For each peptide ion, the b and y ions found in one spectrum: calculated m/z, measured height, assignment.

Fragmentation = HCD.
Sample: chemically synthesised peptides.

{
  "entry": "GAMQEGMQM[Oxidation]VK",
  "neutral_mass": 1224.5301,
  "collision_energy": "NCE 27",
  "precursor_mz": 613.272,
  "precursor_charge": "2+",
  "peaks": [[838.380, 100, "y7"], [709.337, 89, "y6"], [147.113, 63, "y1"], [966.438, 48, "y8"], [260.106, 43, "b3"], [549.243, 37, "y9^2"], [483.723, 21, "y8^2"], [246.181, 20, "y2"], [652.316, 14, "y5"], [1097.479, 10, "y9"], [584.762, 9, "y10^2"], [388.165, 8, "b4"]]
}

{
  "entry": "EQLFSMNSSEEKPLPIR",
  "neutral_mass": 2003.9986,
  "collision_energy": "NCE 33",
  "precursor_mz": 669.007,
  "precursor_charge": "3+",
  "peaks": [[595.393, 100, "y5"], [744.380, 92, "y13^2"], [817.914, 56, "y14^2"], [258.108, 51, "b2"], [635.344, 34, "y11^2"], [700.864, 30, "y12^2"], [385.256, 30, "y3"], [1155.637, 29, "y10"], [175.119, 28, "y1"], [723.488, 27, "y6"], [874.456, 24, "y15^2"], [1269.680, 22, "y11"], [852.530, 20, "y7"], [1068.605, 19, "y9"], [981.573, 16, "y8"], [534.806, 14, "y9^2"], [578.322, 8, "y10^2"], [1487.752, 6, "y13"], [371.193, 4, "b3"], [288.203, 4, "y2"]]
}

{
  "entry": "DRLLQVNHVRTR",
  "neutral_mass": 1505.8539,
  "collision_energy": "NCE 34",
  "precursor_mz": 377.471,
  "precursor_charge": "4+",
  "peaks": [[441.257, 100, "y7^2"], [385.219, 94, "b3"], [272.135, 92, "b2"], [391.723, 91, "y6^2"], [498.303, 58, "b4"], [505.286, 37, "y8^2"], [334.701, 33, "y5^2"], [175.119, 24, "y1"], [326.182, 19, "b8^3"], [488.770, 19, "b8^2"], [626.362, 18, "b5"], [276.167, 8, "y2"], [266.172, 8, "y4^2"], [432.268, 6, "y3"], [531.336, 5, "y4"], [294.507, 2, "y7^3"], [561.828, 2, "y9^2"], [261.484, 2, "y6^3"], [223.470, 2, "y5^3"], [420.240, 2, "b7^2"], [668.395, 1, "y5"], [464.616, 1, "y11^3"], [782.438, 1, "y6"], [411.239, 1, "b10^3"], [216.638, 1, "y3^2"], [249.655, 1, "b4^2"], [839.473, 1, "b7"], [136.571, 1, "b2^2"]]
}

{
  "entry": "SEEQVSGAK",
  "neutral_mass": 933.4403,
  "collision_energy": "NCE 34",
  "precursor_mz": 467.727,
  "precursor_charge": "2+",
  "peaks": [[718.373, 100, "y7"], [217.082, 76, "b2"], [362.203, 39, "y4"], [147.113, 23, "y1"], [461.272, 17, "y5"], [275.171, 13, "y3"], [589.330, 11, "y6"], [218.150, 5, "y2"], [346.124, 4, "b3"], [847.416, 3, "y8"]]
}

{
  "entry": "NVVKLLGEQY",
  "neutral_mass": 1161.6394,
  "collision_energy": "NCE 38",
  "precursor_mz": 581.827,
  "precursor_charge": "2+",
  "peaks": [[214.119, 100, "b2"], [182.081, 78, "y1"], [313.187, 37, "b3"], [554.366, 36, "b5"], [949.535, 27, "y8"], [310.140, 20, "y2"], [850.467, 18, "y7"], [667.450, 15, "b6"], [853.514, 9, "b8"], [609.288, 8, "y5"], [441.282, 8, "b4"], [724.472, 6, "b7"], [722.372, 5, "y6"]]
}

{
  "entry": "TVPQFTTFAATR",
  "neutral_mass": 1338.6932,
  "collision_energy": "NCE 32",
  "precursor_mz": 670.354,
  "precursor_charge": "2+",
  "peaks": [[914.473, 100, "y8"], [570.296, 96, "y10^2"], [767.405, 47, "y7"], [1139.584, 46, "y10"], [565.309, 29, "y5"], [666.357, 27, "y6"], [1042.532, 26, "y9"], [418.241, 18, "y4"], [201.123, 15, "b2"], [175.119, 14, "y1"], [276.167, 3, "y2"], [521.769, 3, "y9^2"], [619.830, 2, "y11^2"]]
}

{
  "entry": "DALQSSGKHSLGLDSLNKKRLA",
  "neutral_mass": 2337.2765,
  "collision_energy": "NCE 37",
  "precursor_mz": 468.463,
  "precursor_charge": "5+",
  "peaks": [[729.473, 100, "y6"], [487.335, 87, "y4"], [607.864, 77, "y11^2"], [465.298, 73, "y8^2"], [522.812, 71, "y9^2"], [187.071, 63, "b2"], [615.430, 58, "y5"], [776.452, 37, "y14^2"], [637.697, 34, "y18^3"], [359.240, 32, "y3"], [707.922, 28, "y13^2"], [365.240, 26, "y6^2"], [1044.616, 25, "y9"], [664.406, 22, "y12^2"], [421.782, 21, "y7^2"], [929.589, 20, "y8"], [517.970, 15, "y14^3"], [1214.722, 15, "y11"], [579.354, 14, "y10^2"], [608.687, 13, "y17^3"], [203.139, 11, "y2"]]
}

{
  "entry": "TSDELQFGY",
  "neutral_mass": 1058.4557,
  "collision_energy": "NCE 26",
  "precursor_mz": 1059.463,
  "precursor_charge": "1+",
  "peaks": [[674.299, 100, "b6"], [821.368, 87, "b7"], [546.241, 81, "b5"], [433.157, 68, "b4"], [514.230, 55, "y4"], [878.389, 29, "b8"], [239.103, 22, "y2"], [386.171, 17, "y3"], [304.114, 14, "b3"], [627.314, 12, "y5"], [182.081, 8, "y1"], [189.087, 3, "b2"], [756.356, 3, "y6"], [871.383, 2, "y7"]]
}

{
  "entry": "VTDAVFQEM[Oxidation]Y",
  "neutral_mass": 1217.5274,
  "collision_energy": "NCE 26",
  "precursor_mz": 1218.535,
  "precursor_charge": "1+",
  "peaks": [[733.286, 100, "y5"], [586.218, 45, "y4"], [890.425, 45, "b8"], [486.256, 40, "b5"], [387.187, 40, "b4"], [761.383, 32, "b7"], [458.159, 27, "y3"], [1037.461, 25, "b9"], [633.324, 22, "b6"], [329.117, 21, "y2"], [832.355, 15, "y6"], [903.392, 7, "y7"], [1018.419, 5, "y8"], [316.150, 4, "b3"], [1119.466, 2, "y9"], [182.081, 2, "y1"], [201.123, 1, "b2"]]
}

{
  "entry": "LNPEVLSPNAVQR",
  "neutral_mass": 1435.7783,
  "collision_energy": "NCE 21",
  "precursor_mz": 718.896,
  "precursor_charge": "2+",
  "peaks": [[605.333, 100, "y11^2"], [771.411, 18, "y7"], [684.379, 14, "y6"], [884.495, 13, "y8"], [553.298, 8, "b5"], [666.382, 7, "b6"], [228.134, 5, "b2"], [1209.659, 4, "y11"], [753.414, 4, "b7"], [983.563, 4, "y9"], [454.230, 3, "b4"], [662.354, 2, "y12^2"], [303.178, 1, "y2"], [175.119, 1, "y1"], [402.246, 1, "y3"], [1112.606, 1, "y10"], [587.326, 1, "y5"], [325.187, 1, "b3"], [1035.547, 1, "b10"], [473.283, 1, "y4"], [1262.674, 1, "b12"], [1134.615, 1, "b11"], [492.285, 1, "y9^2"], [556.807, 1, "y10^2"], [850.467, 1, "b8"]]
}

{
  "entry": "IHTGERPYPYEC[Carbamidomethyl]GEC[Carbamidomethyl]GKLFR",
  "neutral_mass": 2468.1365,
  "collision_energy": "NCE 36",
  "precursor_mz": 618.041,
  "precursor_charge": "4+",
  "peaks": [[251.150, 100, "b2"], [620.388, 71, "y5"], [780.419, 67, "y6"], [435.271, 56, "y3"], [1126.513, 49, "y9"], [966.483, 49, "y8"], [390.713, 42, "y6^2"], [175.119, 39, "y1"], [740.338, 27, "y18^3"], [758.340, 24, "y12^2"], [563.760, 22, "y9^2"], [322.187, 21, "y2"], [909.461, 19, "y7"], [1255.556, 17, "y10"], [563.366, 14, "y4"], [477.743, 13, "b8^2"], [483.745, 9, "y8^2"], [706.656, 8, "y17^3"], [672.323, 8, "b11^2"], [607.801, 7, "b10^2"], [352.198, 7, "b3"], [628.282, 6, "y10^2"], [526.270, 6, "b9^2"], [538.262, 6, "b5"], [310.698, 5, "y5^2"], [1418.619, 5, "y11"], [709.813, 5, "y11^2"], [845.370, 5, "b14^2"], [282.187, 5, "y4^2"], [1059.480, 5, "y17^2"], [1110.004, 4, "y18^2"]]
}

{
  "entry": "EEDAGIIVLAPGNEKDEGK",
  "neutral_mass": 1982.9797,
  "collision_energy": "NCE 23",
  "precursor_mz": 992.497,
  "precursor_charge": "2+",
  "peaks": [[973.458, 100, "y9"], [1044.496, 51, "y10"], [1011.536, 33, "b10"], [1157.580, 32, "y11"], [615.262, 27, "b6"], [827.415, 26, "b8"], [940.499, 26, "b9"], [1256.648, 25, "y12"], [1369.732, 21, "y13"], [728.346, 19, "b7"], [805.941, 18, "y16^2"], [863.455, 10, "y17^2"], [333.177, 8, "y3"], [502.178, 7, "b5"], [770.422, 6, "y15^2"], [204.134, 6, "y2"], [448.204, 4, "y4"], [685.370, 4, "y13^2"], [927.976, 2, "y18^2"], [1651.817, 2, "b16"], [741.912, 2, "y14^2"], [576.299, 1, "y5"], [876.406, 1, "y8"], [1482.816, 1, "y14"], [628.828, 1, "y12^2"]]
}

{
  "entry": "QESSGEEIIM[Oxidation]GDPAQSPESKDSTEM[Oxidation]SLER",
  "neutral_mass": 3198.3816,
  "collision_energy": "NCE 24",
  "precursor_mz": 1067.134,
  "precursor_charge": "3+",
  "peaks": [[954.436, 100, "y17^2"], [1040.460, 73, "y19^2"], [1170.520, 70, "y21^2"], [1113.978, 62, "y20^2"], [806.362, 39, "y14^2"], [1227.062, 35, "y22^2"], [1291.583, 29, "y23^2"], [762.846, 21, "y13^2"], [1471.647, 21, "y27^2"], [1384.615, 16, "y25^2"], [258.108, 15, "b2"], [1428.131, 11, "y26^2"], [860.363, 8, "b8"], [870.391, 7, "y15^2"], [747.279, 5, "b7"]]
}